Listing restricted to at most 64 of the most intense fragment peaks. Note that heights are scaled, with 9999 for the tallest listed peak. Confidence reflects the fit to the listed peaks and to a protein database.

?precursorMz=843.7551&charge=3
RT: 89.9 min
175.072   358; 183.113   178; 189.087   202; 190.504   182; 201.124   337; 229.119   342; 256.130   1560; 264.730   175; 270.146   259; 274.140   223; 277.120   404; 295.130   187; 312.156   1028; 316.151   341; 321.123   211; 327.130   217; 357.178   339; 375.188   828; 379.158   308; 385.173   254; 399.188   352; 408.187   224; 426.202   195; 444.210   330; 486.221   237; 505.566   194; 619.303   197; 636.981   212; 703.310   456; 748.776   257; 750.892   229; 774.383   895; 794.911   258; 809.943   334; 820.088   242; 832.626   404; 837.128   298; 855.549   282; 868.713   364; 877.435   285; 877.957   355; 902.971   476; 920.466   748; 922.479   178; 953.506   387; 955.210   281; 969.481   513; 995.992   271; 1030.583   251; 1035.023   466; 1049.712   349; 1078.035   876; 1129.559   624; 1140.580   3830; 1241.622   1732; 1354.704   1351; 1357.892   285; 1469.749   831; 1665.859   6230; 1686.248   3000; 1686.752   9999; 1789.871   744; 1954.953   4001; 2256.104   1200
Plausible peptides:
#1 SSVTSLDSSPVDLTPRPGSHTIEF, probability 99%
Modifications: none
Calculated mass: 2528.2395 Da
Precursor mass error: +1.6 ppm
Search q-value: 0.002
Species: Homo sapiens
Precursor neutral mass: 2528.243 Da
Assigned peaks: 295.130 -> y2; 444.210 -> y8(2+); 1140.580 -> y10; 1241.622 -> y11; 1354.704 -> y12; 1469.749 -> y13; 1665.859 -> y15; 920.466 -> y17(2+); 1954.953 -> y18; 1078.035 -> y20(2+); 2256.104 -> y21; 175.072 -> b2; 274.140 -> b3; 375.188 -> b4; 277.120 -> y2-H2O; 969.481 -> y18-NH3(2+); 256.130 -> b3-H2O; 357.178 -> b4-H2O; 183.113 -> internal-VT-H2O; 189.087 -> internal-TS; 201.124 -> internal-VT; 229.119 -> internal-LD; 312.156 -> internal-PVD; 316.151 -> internal-SLD; 399.188 -> internal-SPVD

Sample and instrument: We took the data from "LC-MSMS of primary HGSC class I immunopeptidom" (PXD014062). The sample was sourced from Homo sapiens. Survey of the MHC class I immunopeptidome of primary high-grade serous ovarian cancer tumors to find tumor-specific antigens, including those from non-exonic and aberrantly expressed sequences. Each tumor was analysed separately, with some tumors injected twice; there are no treatment or control groups. Sample conditions: material: ovarian tumor tissue; clinical group: high-grade serous ovarian carcinoma; extract: MHC class I immunoprecipitated peptides (W6/32). Note that the peptides were measured with no protease digestion. Measurements were performed with Q Exactive HF as the instrument.